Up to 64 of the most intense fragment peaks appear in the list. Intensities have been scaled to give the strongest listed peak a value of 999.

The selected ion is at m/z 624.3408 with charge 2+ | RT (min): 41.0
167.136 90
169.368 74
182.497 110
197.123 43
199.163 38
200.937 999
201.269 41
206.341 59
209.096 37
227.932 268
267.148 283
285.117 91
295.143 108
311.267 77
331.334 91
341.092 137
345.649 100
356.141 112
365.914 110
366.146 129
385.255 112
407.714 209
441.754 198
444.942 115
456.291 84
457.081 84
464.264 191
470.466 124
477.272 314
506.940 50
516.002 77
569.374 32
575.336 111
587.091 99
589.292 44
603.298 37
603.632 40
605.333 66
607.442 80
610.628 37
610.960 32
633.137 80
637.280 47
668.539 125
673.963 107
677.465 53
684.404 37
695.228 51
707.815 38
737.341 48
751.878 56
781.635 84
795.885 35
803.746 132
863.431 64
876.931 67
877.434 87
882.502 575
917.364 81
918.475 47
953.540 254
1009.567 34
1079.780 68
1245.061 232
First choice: FFAPTDLAPLR
Est. probability: 99%
Modifications: none | Formula: C60H90N14O15 | Monoisotopic mass: 1246.6710 Da | Precursor error: -3.2 ppm | Share of listed intensity explained: 27% | Bond coverage: 6 of 10 | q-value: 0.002 | Specificity: one end was not made by the enzyme
Matched peaks:
167.136 90 none
169.368 74 none
182.497 110 none
197.123 43 none
199.163 38 none
200.937 999 none
201.269 41 none
206.341 59 none
209.096 37 none
227.932 268 none
267.148 283 a2
285.117 91 none
295.143 108 b2
311.267 77 none
331.334 91 none
341.092 137 none
345.649 100 none
356.141 112 none
365.914 110 none
366.146 129 none
385.255 112 y3
407.714 209 none
441.754 198 y8 2+
444.942 115 none
456.291 84 y4
457.081 84 none
464.264 191 none
470.466 124 none
477.272 314 y9 2+
506.940 50 none
516.002 77 none
569.374 32 y5
575.336 111 none
587.091 99 none
589.292 44 none
603.298 37 none
603.632 40 none
605.333 66 none
607.442 80 none
610.628 37 none
610.960 32 none
633.137 80 none
637.280 47 none
668.539 125 none
673.963 107 none
677.465 53 none
684.404 37 y6
695.228 51 none
707.815 38 none
737.341 48 none
751.878 56 none
781.635 84 none
795.885 35 none
803.746 132 none
863.431 64 b8
876.931 67 none
877.434 87 none
882.502 575 y8
917.364 81 none
918.475 47 none
953.540 254 y9
1009.567 34 none
1079.780 68 none
1245.061 232 none

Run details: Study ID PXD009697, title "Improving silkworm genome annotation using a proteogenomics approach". The analysed material came from Bombyx mori. Proteogenomic reannotation of the silkworm genome using about 9.8 million mass spectra pooled from earlier proteomics analyses of many silkworm tissues (silk glands, gonads, head, brain, endocrine glands, hemolymph, fat body, embryo) of domestic silkworm and posterior silk gland of wild silkworm. Spectra were searched to find new genes, splice variants and corrected gene models. Proteins were subjected to digestion with trypsin. Acquisition was done on LTQ Orbitrap.